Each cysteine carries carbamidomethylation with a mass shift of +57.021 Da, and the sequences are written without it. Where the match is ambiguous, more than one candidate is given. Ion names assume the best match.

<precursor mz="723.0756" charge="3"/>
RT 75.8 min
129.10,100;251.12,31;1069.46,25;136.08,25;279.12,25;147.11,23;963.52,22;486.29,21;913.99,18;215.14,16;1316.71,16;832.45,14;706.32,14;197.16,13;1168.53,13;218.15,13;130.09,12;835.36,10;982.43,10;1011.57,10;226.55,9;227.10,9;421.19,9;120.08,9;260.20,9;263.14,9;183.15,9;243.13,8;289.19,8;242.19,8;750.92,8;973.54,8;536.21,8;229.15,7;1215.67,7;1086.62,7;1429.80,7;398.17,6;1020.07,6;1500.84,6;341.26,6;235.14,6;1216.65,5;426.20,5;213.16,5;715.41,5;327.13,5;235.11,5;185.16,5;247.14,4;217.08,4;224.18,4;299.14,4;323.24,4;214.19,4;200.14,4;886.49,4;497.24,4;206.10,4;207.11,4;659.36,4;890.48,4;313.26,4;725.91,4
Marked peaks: y1 +K at 147.11, y2 +A at 218.15, y3 +A at 289.19, y9 at 973.54, y10 +L at 1086.62, y11 +E at 1215.67, y12 +T at 1316.71, y13 +L at 1429.80, y13++ at 715.41, y14 +A at 1500.84, y14++ at 750.92, y15++ +Y at 832.45, y16++ +Y at 913.99, y17++ +V at 963.52, y18++ +I at 1020.07, b2 +KI at 242.19, b3 +V at 341.26, b15++ at 890.48, y1-H2O at 129.10, y1-NH3 at 130.09, y2-H2O at 200.14, b2-H2O at 224.18, b3-H2O at 323.24, a2 at 214.19, a3 at 313.26, internal-YYA at 398.17, internal-VYY at 426.20, internal-VYYA at 497.24, Y immonium at 136.08
Candidate peptides:
* KIVYYALTELSDRLNVAAK 99%
Modified residues: none
Chemical formula: C99H163N25O29
Calculated monoisotopic mass: 2166.2049 Da
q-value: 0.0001
Organism: Fervidobacterium pennivorans
Measured neutral mass: 2166.205 Da
Likely also present: MFVSFEGIDGCGK [z=2] - b2 at 279.12, y4 at 421.19, y5 at 536.21, y7 at 706.32, y8 at 835.36, y9 at 982.43, y10 at 1069.46, y11 at 1168.53

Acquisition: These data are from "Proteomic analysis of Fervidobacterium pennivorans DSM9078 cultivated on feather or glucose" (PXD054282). The sample comes from Fervidobacterium pennivorans DSM 9078. Proteolysis was carried out with trypsin. Mass spectrometer used: Orbitrap Exploris 480.